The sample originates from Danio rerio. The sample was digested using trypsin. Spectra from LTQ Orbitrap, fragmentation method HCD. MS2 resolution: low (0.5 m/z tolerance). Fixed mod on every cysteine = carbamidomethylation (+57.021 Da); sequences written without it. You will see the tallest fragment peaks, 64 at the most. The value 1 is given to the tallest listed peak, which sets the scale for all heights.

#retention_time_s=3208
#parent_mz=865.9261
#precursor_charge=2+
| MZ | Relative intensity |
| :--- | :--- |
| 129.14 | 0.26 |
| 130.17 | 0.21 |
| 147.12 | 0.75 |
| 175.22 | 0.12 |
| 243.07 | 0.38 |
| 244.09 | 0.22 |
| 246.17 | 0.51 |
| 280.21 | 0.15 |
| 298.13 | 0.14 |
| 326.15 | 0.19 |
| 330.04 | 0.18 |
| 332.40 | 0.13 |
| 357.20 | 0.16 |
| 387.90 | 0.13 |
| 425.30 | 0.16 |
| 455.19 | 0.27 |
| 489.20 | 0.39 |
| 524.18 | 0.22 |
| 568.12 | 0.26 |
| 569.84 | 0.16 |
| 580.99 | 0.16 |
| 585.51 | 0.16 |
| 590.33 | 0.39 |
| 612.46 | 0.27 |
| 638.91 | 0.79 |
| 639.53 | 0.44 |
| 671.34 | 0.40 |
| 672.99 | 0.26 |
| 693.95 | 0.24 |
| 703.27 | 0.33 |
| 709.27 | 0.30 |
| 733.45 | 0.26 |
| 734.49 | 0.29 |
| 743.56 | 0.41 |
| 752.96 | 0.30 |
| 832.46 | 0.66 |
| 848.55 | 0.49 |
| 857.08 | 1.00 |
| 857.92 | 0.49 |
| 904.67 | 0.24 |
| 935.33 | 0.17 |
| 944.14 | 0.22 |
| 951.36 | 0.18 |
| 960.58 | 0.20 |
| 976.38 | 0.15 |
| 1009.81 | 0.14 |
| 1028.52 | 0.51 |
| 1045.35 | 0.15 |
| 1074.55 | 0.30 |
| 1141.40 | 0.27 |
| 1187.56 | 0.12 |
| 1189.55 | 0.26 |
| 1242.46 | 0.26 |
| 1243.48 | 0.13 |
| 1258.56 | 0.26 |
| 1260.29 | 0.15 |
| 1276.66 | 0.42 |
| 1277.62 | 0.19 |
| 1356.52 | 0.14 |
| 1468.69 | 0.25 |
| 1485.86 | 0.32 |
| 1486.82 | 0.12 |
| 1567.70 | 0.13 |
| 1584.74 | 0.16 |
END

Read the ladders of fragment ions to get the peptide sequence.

The precursor ion at m/z 865.9261 carries charge 2+, so its neutral mass is 1729.838 Da.

Beginning at water plus a proton (19.018), read the y ions from the C-terminus:
y1 147.12: +128.10 = K/Q
y2 246.17: +99.05 = V
y4 489.20: +243.03 = a gap that could be D + K/Q, or E + N, or G + W, or R + S
y5 590.33: +101.13 = T
y7 832.46: +242.13 = a gap that could be E + L/I, or K/Q + N
y8 960.58: +128.12 = K/Q
y9 1074.55: +113.97 = N
y10 1189.55: +115.00 = D
y11 1276.66: +87.11 = S
What remains between the final y ion and the whole peptide (MH+)? 454.18 = an unread stretch

The b ions, taken from the N-terminus, build up from a proton (1.007):
b? 326.15: +325.14 = an unread stretch
b? 455.19: +129.04 = E
b? 1028.52: +573.33 = an unread stretch
b? 1141.40: +112.88 = L/I
b? 1242.46: +101.06 = T
b? 1356.52: +114.06 = N
b? 1584.74: +228.22 = a gap that could be D + L/I, or E + V, or M + P, or N + N
MH+ minus water minus the last b ion: 128.09 = K/Q

Joining the ladders at b 1028.52 and y 832.46: 129.13 = E
Joining the ladders at b 1356.52 and y 246.17: 129.16 = E

From these steps alone: {325.14}ESDN(K/Q)ELTNEV(K/Q). L is written for L/I.

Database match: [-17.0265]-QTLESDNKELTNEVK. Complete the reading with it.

325.14 = [-17.0265]-QTL (calculated 325.164)
Whole peptide: calculated 1729.837 Da, measured 1729.838.

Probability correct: 99%
Explained peaks: y1-H2O = 129.14, y1 = 147.12, y2 = 246.17, a3 = 298.13, b3 = 326.15, y3-H2O = 357.20, b4 = 455.19, y4 = 489.20, b5-H2O = 524.18, y5 = 590.33, y11++ = 638.91, y6 or y12++ = 703.27, b13++ = 743.56, y7 = 832.46, precursor-H2O++ = 857.08, y8 = 960.58, b9 = 1028.52, y9 = 1074.55, b10 = 1141.40, y10 = 1189.55, b11 = 1242.46, b11 13C = 1243.48, y11-H2O = 1258.56, y11 = 1276.66, y11 13C = 1277.62, b12 = 1356.52, b13-NH3 = 1468.69, b14-NH3 = 1567.70, b14 = 1584.74